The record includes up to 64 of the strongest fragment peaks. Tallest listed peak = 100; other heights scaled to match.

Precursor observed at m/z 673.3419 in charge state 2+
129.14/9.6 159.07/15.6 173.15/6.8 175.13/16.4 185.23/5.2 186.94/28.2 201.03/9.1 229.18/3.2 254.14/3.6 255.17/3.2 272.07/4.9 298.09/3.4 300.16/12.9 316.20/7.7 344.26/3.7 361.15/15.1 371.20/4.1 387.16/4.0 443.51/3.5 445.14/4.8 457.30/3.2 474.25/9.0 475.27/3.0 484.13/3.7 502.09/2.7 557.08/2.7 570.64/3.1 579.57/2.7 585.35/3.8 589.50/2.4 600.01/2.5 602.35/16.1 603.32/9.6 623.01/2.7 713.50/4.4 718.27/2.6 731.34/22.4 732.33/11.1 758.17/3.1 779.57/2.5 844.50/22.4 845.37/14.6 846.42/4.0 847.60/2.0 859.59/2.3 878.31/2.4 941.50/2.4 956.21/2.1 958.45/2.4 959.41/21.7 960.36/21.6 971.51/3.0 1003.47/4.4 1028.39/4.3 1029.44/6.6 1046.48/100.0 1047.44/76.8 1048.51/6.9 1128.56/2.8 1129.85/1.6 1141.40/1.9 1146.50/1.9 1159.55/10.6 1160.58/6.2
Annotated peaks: 175.13 (y1 +R); 361.15 (y2 +W); 474.25 (y3 +L); 602.35 (y4 +Q); 731.34 (y5 +E); 844.50 (y6 +L); 959.41 (y7 +D); 1046.48 (y8 +S); 1159.55 (y9 +I); 186.94 (b2 +DA); 300.16 (b3 +I); 387.16 (b4 +S); 502.09 (b5 +D); 457.30 (y3-NH3); 585.35 (y4-NH3); 941.50 (y7-H2O); 1028.39 (y8-H2O); 1029.44 (y8-NH3); 484.13 (b5-H2O); 272.07 (a3); 475.27 (y3 13C); 732.33 (y5 13C); 845.37 (y6 13C); 1047.44 (y8 13C); 1160.58 (y9 13C)
Potential peptides:
- DAISDLEQLWR [99%]
PTMs: none | Formula: C59H92N16O20 | Calculated mass: 1344.6674 Da | Precursor mass error: +1.4 ppm | Share of listed intensity explained: 70% | Bond coverage: 9 of 10 | Protein match: Signal recognition particle subunit SRP72 (srp72.S, Q6GNA6) | Position in protein: 466-476 | Protein's organism: Xenopus laevis | Neutral mass: 1344.669 Da | Stretches of unproven order: D1-A2

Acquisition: The sample under study is from Xenopus laevis. Recorded for this sample: material: egg extract; extract: biotinylated H3.3 N-terminal tail peptide pull-down, streptavidin beads. Digestion enzyme: trypsin. These are HCD spectra acquired on Orbitrap Fusion. Expect fragment mass errors of up to 0.5 m/z.